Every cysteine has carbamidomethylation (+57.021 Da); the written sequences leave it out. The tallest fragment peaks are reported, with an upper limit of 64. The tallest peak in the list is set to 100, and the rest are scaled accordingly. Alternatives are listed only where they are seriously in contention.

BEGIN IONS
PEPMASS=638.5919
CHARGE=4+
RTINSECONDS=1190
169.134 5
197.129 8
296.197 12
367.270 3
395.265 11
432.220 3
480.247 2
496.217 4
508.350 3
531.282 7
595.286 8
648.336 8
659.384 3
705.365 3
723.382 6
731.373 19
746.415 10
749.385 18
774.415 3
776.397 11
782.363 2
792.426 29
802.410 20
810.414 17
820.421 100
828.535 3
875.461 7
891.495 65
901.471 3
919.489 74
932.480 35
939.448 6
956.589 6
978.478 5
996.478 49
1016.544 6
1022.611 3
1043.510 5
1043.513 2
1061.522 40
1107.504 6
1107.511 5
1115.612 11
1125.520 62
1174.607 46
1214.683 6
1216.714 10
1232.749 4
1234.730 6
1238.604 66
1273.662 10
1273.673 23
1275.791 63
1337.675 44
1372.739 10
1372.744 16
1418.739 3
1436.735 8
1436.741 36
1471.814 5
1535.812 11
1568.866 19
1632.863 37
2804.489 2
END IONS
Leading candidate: HRWPATAVPVVVIEGESKVM[+15.9949]SSR
Assignment confidence: 0.99
Calculated monoisotopic mass: 2550.3377 Da
Precursor error: +0.3 ppm
Matched intensity: 85%
Species: Homo sapiens
Observed mass: 2550.338 Da
Peaks accounted for:
int. VP-CO: 169.13
int. VP: 197.13
int. VPV: 296.20
int. VPVV: 395.27
y4-CH4SO: 432.22
b3: 480.25
y4: 496.22
int. PVVVI: 508.35
y5: 595.29
b5: 648.34
y6-CH4SO: 659.38
y6-H2O: 705.37
y6: 723.38
b6-H2O: 731.37
y7-CH4SO: 746.42
b6: 749.39
a7: 792.43
b7-H2O: 802.41
y7: 810.41
b7: 820.42
y8-CH4SO: 875.46
a8: 891.50
b8-H2O: 901.47
b8: 919.49
y9-CH4SO: 932.48
y8: 939.45
y9: 996.48
b9: 1016.54
y10-CH4SO: 1061.52
y10-H2O: 1107.51
b10: 1115.61
y10: 1125.52
y11-CH4SO: 1174.61
b11: 1214.68
y11: 1238.60
y12-CH4SO: 1273.67
y12: 1337.68
y13-CH4SO: 1372.74
y13-H2O: 1418.74
y13: 1436.74
y14-CH4SO: 1471.81
y14: 1535.81
y15-CH4SO: 1568.87
y15: 1632.86

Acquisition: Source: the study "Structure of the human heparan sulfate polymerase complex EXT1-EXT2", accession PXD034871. Species sampled: Homo sapiens. Sample conditions: strain: FreeStyle 293-F; material: purified recombinant protein complex (EXT1-EXT2); genotype: co-expression of N-terminally truncated EXT1 and EXT2 (His-tagged, secreted); extract: in-gel trypsin digest. Peptides were generated by digestion with trypsin. The experiment used Q Exactive as its mass spectrometer.